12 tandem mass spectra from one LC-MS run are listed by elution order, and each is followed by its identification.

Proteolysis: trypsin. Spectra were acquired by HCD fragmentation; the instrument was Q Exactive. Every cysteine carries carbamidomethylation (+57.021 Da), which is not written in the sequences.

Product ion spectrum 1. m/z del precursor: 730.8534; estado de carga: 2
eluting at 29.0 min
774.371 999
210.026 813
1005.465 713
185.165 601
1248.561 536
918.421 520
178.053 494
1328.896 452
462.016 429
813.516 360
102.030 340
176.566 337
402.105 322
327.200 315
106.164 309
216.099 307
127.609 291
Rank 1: LVNESGSPTTQDGR [probable, 90%]
Observed mass: 1459.692 Da
Identified fragments: y(7) = 774.371, y(9) = 918.421, y(10) = 1005.465, y(12) = 1248.561, b(3) = 327.200, a(2) = 185.165

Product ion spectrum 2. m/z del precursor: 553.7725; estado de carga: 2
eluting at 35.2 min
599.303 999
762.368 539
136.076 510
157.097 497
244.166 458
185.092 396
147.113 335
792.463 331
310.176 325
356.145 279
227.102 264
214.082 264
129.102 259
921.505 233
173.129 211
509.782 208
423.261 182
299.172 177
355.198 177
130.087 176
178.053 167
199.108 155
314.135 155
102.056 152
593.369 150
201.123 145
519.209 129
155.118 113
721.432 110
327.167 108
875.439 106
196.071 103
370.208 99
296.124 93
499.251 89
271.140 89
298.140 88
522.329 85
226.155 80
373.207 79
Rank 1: GSSLYPEEPK [secure, 99%]
Observed mass: 1105.530 Da
Identified fragments: y(1) = 147.113, y(2) = 244.166, y(3) = 373.207, y(5) = 599.303, y(6) = 762.368, y(1)-H2O = 129.102, y(1)-NH3 = 130.087, y(2)-H2O = 226.155, y(3)-H2O = 355.198, b(3)-H2O = 214.082, b(4)-H2O = 327.167, internal SL-CO = 173.129, internal PE-CO = 199.108, internal SL = 201.123, internal PE = 227.102, internal PEE = 356.145, internal YPEE = 519.209, imm. E = 102.056, imm. Y = 136.076
Likely also present: SPEAQAVIYK (2+, m/z 553.30): b(2) = 185.092, y(2) = 310.176, b(3) = 314.135, y(3) = 423.261, y(4) = 522.329, y(5) = 593.369, y(7) = 792.463, y(8) = 921.505

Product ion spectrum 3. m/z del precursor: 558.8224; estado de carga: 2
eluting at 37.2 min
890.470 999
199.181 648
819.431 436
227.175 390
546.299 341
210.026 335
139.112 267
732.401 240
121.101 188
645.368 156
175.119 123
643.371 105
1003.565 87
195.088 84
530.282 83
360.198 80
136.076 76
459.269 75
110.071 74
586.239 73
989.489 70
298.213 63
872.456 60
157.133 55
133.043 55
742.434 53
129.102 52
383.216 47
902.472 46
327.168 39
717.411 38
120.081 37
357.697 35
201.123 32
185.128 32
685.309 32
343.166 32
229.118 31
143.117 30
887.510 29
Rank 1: LLASSVSVANR [probable, 90%]; alternatively ILASSVSVANR [outside chance, 10%]
Observed mass: 1115.630 Da
Identified fragments (best match): y(1) = 175.119, y(3) = 360.198, y(4) = 459.269, y(5) = 546.299, y(6) = 645.368, y(7) = 732.401, y(8) = 819.431, y(9) = 890.470, b(2) = 227.175, b(3) = 298.213, y(7)-H2O++ = 357.697, y(9)-H2O = 872.456, a(2) = 199.181, internal LA-CO = 157.133, internal LA = 185.128

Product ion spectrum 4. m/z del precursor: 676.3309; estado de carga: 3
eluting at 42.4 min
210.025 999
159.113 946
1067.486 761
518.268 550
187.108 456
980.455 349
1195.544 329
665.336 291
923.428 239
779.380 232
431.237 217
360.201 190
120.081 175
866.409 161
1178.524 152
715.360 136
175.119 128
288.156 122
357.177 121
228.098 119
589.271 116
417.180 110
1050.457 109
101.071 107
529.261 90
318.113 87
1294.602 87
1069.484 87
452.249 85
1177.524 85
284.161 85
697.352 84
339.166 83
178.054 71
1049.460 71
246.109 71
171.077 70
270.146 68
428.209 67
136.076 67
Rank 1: SVTSLSSAVQSGGSNFSAGQR [secure, 99%]
Observed mass: 2025.971 Da
Identified fragments: y(1) = 175.119, y(3) = 360.201, y(4) = 431.237, y(5) = 518.268, y(6) = 665.336, y(7) = 779.380, y(8) = 866.409, y(9) = 923.428, y(10) = 980.455, y(11) = 1067.486, y(12) = 1195.544, y(13) = 1294.602, b(2) = 187.108, b(3) = 288.156, y(11)-NH3 = 1050.457, y(12)-NH3 = 1178.524, y(12)-H2O++ = 589.271, b(3)-H2O = 270.146, b(4)-H2O = 357.177, b(8)-H2O = 715.360, a(2) = 159.113, internal SSA-H2O = 228.098, internal SSA = 246.109, imm. Q = 101.071, imm. F = 120.081

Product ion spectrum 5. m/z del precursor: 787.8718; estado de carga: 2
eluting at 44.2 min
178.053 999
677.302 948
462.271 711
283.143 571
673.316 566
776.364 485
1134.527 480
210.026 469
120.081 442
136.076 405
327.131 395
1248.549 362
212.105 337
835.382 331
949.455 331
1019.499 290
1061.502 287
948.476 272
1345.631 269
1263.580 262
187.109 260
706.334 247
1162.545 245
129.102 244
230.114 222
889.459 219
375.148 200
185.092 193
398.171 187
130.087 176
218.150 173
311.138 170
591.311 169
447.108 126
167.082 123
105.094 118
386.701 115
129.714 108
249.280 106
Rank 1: GATPNDALEDEPFAK [secure, 99%]
Observed mass: 1573.729 Da
Identified fragments: y(2) = 218.150, y(4) = 462.271, y(5) = 591.311, y(6) = 706.334, y(7) = 835.382, y(8) = 948.476, y(9) = 1019.499, y(10) = 1134.527, y(12) = 1345.631, y(12)++ = 673.316, b(3) = 230.114, y(1)-H2O = 129.102, y(1)-NH3 = 130.087, b(3)-H2O = 212.105, internal PND = 327.131, imm. F = 120.081

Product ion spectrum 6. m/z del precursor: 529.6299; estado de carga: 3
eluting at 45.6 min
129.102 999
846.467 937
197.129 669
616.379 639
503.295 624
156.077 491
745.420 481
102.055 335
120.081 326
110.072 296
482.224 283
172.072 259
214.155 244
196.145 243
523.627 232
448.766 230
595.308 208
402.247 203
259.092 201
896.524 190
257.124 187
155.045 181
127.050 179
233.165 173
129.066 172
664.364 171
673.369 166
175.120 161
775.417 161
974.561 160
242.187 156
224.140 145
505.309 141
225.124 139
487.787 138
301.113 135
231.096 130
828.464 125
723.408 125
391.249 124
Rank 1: QLEELKTELTNLR [secure, 99%]
Observed mass: 1585.868 Da
Identified fragments: y(1) = 175.120, y(3) = 402.247, y(4) = 503.295, y(5) = 616.379, y(6) = 745.420, y(7) = 846.467, y(8) = 974.561, y(8)++ = 487.787, y(11)++ = 673.369, y(7)-H2O = 828.464, y(11)-H2O++ = 664.364, b(2)-H2O = 224.140, b(2)-NH3 = 225.124, b(4)-H2O = 482.224, b(5)-H2O = 595.308, b(6)-H2O = 723.408, a(2) = 214.155, precursor-H2O+++ = 523.627, internal TE = 231.096, internal LK = 242.187, internal EE = 259.092, imm. E = 102.055

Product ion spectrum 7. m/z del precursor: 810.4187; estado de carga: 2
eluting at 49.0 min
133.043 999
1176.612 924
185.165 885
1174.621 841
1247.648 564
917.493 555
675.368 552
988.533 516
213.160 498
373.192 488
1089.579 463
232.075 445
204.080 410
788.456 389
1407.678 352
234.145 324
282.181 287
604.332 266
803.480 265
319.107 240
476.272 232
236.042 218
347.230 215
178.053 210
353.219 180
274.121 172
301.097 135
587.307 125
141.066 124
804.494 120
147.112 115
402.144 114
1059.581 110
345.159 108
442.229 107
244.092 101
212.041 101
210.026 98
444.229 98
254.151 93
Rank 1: VLCASTAELAQELSK [secure, 99%]
Observed mass: 1618.823 Da
Identified fragments: y(1) = 147.112, y(2) = 234.145, y(3) = 347.230, y(4) = 476.272, y(5) = 604.332, y(6) = 675.368, y(7) = 788.456, y(8) = 917.493, y(9) = 988.533, y(10) = 1089.579, y(11) = 1176.612, y(12) = 1247.648, y(13) = 1407.678, b(2) = 213.160, b(3) = 373.192, b(4) = 444.229, y(5)-NH3 = 587.307, a(2) = 185.165, internal CA-CO = 204.080, internal CA = 232.075, internal LC = 274.121, internal CAS-H2O = 301.097, internal CAS = 319.107, internal LCA = 345.159, internal ELAQ = 442.229, imm. C(cam) = 133.043

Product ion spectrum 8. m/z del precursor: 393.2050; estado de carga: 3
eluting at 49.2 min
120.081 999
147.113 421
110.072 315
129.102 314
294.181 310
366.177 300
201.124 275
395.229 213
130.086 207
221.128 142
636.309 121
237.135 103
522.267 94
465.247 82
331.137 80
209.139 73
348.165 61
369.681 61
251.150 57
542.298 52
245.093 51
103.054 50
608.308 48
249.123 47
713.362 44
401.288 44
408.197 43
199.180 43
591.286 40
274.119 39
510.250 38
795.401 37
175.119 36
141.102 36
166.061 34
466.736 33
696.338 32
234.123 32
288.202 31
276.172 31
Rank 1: DIHVGNFTFK [secure, 99%]
Observed mass: 1176.593 Da
Identified fragments: y(1) = 147.113, y(2) = 294.181, y(3) = 395.229, y(4) = 542.298, y(6) = 713.362, b(3) = 366.177, b(4) = 465.247, b(5) = 522.267, b(6) = 636.309, y(1)-H2O = 129.102, y(1)-NH3 = 130.086, y(2)-H2O = 276.172, y(6)-NH3 = 696.338, y(7)-NH3 = 795.401, y(8)-NH3++ = 466.736, b(3)-H2O = 348.165, a(2) = 201.124, internal HV-CO = 209.139, internal FT-CO = 221.128, internal HV = 237.135, internal FT = 249.123, internal IH = 251.150, internal HVGN = 408.197, imm. H = 110.072, imm. F = 120.081

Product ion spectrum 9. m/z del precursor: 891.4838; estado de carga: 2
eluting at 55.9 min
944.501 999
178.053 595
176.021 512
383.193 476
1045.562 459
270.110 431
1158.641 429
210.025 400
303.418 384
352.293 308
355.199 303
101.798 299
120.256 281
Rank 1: DPGLIQLTPGVQLESSK [probable, 90%]
Observed mass: 1780.953 Da
Identified fragments: y(9) = 944.501, y(10) = 1045.562, y(11) = 1158.641, b(3) = 270.110, b(4) = 383.193, a(4) = 355.199

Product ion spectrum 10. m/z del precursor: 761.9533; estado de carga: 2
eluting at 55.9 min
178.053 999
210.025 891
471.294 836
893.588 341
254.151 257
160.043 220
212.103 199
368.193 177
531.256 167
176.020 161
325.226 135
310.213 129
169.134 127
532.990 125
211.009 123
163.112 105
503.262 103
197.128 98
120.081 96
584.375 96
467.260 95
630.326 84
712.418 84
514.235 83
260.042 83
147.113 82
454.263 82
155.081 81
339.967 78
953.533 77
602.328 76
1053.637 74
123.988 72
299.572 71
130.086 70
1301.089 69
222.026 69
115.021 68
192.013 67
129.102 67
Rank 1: VPGVNYPVLIPNLK [secure, 99%]
Observed mass: 1521.892 Da
Identified fragments: y(1) = 147.113, y(4) = 471.294, y(5) = 584.375, y(8) = 893.588, y(13)++ = 712.418, b(2) = 197.128, b(3) = 254.151, b(5) = 467.260, b(6) = 630.326, y(1)-H2O = 129.102, y(1)-NH3 = 130.086, y(4)-NH3 = 454.263, a(2) = 169.134, a(6) = 602.328, internal PVL = 310.213, internal PGVN = 368.193, internal PGVNY = 531.256

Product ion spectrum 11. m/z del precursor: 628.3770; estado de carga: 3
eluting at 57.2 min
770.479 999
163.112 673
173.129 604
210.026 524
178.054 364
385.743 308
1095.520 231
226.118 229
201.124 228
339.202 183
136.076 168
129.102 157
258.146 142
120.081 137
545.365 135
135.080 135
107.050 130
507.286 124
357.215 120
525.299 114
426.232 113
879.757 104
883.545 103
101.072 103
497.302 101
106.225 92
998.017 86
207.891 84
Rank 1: TVGVITATTGVLPQLSVVK [probable, 90%]
Observed mass: 1882.109 Da
Identified fragments: y(3)++ = 173.129, y(5) = 545.365, y(7) = 770.479, y(7)++ = 385.743, b(2) = 201.124, b(3) = 258.146, b(4) = 357.215, y(1)-H2O = 129.102, b(4)-H2O = 339.202, internal PQ = 226.118, imm. Q = 101.072

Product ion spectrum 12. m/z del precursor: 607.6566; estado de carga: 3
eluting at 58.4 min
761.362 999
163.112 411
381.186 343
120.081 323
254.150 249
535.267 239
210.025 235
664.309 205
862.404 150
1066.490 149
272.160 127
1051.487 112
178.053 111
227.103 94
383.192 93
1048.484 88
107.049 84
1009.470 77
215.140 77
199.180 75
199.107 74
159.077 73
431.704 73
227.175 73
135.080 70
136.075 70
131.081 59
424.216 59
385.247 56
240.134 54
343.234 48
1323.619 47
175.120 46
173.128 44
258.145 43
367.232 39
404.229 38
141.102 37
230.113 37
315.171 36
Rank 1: ASIILSGLGFTPEMQTR [secure, 99%]
Observed mass: 1819.948 Da
Identified fragments: y(1) = 175.120, y(3) = 404.229, y(4) = 535.267, y(5) = 664.309, y(6) = 761.362, y(6)++ = 381.186, y(7) = 862.404, y(7)++ = 431.704, y(8) = 1009.470, y(9) = 1066.490, y(12) = 1323.619, b(2) = 159.077, b(3) = 272.160, b(4) = 385.247, y(9)-H2O = 1048.484, b(3)-H2O = 254.150, b(4)-H2O = 367.232, a(2) = 131.081, internal TP = 199.107, internal II-CO = 199.180, internal PE = 227.103, internal II = 227.175, internal QT = 230.113, internal LSG-H2O = 240.134, internal LSG = 258.145, imm. F = 120.081